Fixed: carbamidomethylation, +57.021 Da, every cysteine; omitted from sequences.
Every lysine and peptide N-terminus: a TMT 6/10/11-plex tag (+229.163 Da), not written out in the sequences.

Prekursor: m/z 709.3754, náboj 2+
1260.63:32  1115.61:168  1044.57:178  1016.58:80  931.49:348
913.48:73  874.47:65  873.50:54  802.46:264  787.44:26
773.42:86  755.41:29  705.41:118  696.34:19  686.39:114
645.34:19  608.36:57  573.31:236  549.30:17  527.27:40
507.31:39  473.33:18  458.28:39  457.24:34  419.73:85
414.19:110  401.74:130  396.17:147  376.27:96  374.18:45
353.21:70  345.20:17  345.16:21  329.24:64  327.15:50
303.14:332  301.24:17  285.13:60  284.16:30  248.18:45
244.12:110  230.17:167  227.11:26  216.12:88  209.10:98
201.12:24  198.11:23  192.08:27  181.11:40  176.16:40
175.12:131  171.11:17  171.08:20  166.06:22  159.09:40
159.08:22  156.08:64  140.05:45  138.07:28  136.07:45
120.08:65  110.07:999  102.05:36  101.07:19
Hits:
1. VEDLSTGLAHF [0.90]
PTMs: only the fixed ones
Theoretical neutral mass: 1416.7452 Da
Mass error: -6.3 ppm
Share of listed intensity explained: 60%
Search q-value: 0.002
Protein: Uncharacterized protein (NEMVEDRAFT_v1g215442, A7SPJ8)
Position in protein: 472-482
Organism: Nematostella vectensis
Neutral mass: 1416.736 Da
Termini: one end was not made by the enzyme
Fragment matches:
* 102.05 = immonium E
* 110.07 = immonium H
* 120.08 = immonium F
* 159.08 = internal TG
* 171.11 = internal GL
* 181.11 = internal AH-CO
* 201.12 = internal LS
* 209.10 = internal AH
* 230.17 = intact tag
* 285.13 = y2-H2O+
* 301.24 = a1+
* 303.14 = y2+
* 329.24 = b1+
* 374.18 = y3+
* 458.28 = b2+
* 573.31 = b3+
* 645.34 = y6+
* 686.39 = b4+
* 755.41 = b5-H2O+
* 773.42 = b5+
* 874.47 = b6+
* 913.48 = b7-H2O+
* 931.49 = b7+
* 1016.58 = a8+
* 1044.57 = b8+
* 1115.61 = b9+

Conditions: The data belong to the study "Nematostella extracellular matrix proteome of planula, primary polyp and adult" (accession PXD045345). Organism: Nematostella vectensis. Recorded for this sample: material: decellularized mesoglea (extracellular matrix). Proteolysis: trypsin. Mass spectrometer: Q Exactive.